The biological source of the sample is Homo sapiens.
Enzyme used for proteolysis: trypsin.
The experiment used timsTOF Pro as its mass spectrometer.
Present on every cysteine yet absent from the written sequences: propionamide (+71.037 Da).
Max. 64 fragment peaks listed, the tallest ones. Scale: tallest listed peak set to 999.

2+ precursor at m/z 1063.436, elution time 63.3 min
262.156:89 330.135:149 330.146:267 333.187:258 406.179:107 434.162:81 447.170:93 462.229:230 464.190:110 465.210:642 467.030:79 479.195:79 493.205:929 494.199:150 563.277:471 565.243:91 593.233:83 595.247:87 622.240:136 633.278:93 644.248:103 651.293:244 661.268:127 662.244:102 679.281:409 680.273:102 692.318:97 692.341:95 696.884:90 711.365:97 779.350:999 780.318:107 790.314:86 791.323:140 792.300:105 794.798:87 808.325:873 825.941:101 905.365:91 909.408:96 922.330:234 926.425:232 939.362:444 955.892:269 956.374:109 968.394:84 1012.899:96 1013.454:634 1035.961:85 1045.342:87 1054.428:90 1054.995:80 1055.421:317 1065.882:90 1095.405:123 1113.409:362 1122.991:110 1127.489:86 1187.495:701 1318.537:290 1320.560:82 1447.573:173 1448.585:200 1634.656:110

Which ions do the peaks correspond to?
y3 (333.187), y4 (462.229), y5 (563.277), y6 (692.318), y7 (779.350), y8 (926.425), y9 (1013.454), y10 (1187.495), y11 (1318.537), y12 (1447.573), y15++ (955.892), b4 (493.205), b5 (679.281), b6 (808.325), b7 (939.362), b8 (1113.409), b5-H2O (661.268), b6-H2O (790.314), b7-NH3 (922.330), b8-H2O (1095.405), a4 (465.210), precursor-H2O++ (1054.428), int. WEM (447.170), int. NYW (464.190), int. YWE (479.195), int. NYWE (593.233), y12 M+1 (1448.585)

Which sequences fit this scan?
SQNYWEMCSFSETEASR [high, 99%]

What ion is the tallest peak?
Peak at m/z 779.350, assigned y7: the last 7 residues (SETEASR), charge 1+.

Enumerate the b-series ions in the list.
b4, b5, b6, b7 and b8.